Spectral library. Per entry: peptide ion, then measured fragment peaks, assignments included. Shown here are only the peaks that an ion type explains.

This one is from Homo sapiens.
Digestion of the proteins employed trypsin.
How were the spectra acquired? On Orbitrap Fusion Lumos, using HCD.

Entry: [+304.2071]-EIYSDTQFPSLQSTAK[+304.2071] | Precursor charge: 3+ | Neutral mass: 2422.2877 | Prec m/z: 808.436
mass | int | Ion
:-: | :-: | :-:
1141.568 | 9999 | b7
710.437 | 8654 | y4
1288.637 | 8118 | b8
912.463 | 7541 | b5
451.320 | 6582 | y1
522.357 | 6204 | y2
1135.662 | 5909 | y8
547.341 | 5229 | b2
838.494 | 4613 | y5
623.404 | 4510 | y3
710.402 | 4197 | b3
1013.510 | 3795 | b6
426.234 | 3226 | PSLQ internal
120.081 | 3121 | immonium F
797.436 | 3088 | b4
ID confidence: firm

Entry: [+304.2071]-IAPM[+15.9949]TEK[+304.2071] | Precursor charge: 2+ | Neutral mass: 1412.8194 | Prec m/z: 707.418
mass | int | Ion
:-: | :-: | :-:
675.418 | 9999 | precursor-64^2
418.299 | 3383 | b1
861.500 | 3281 | y5-64
489.336 | 3215 | b2
932.537 | 1963 | y6-64
390.304 | 1631 | a1
925.499 | 1564 | y5
996.535 | 1089 | y6
451.320 | 991 | y1
305.214 | 785 | tag ion
681.411 | 649 | y3
580.363 | 618 | y2
899.516 | 359 | b6-64
463.253 | 271 | y5^2
764.447 | 237 | y4-64
664.385 | 215 | y3-17
669.426 | 202 | b4-64
963.516 | 182 | b6
ID confidence: good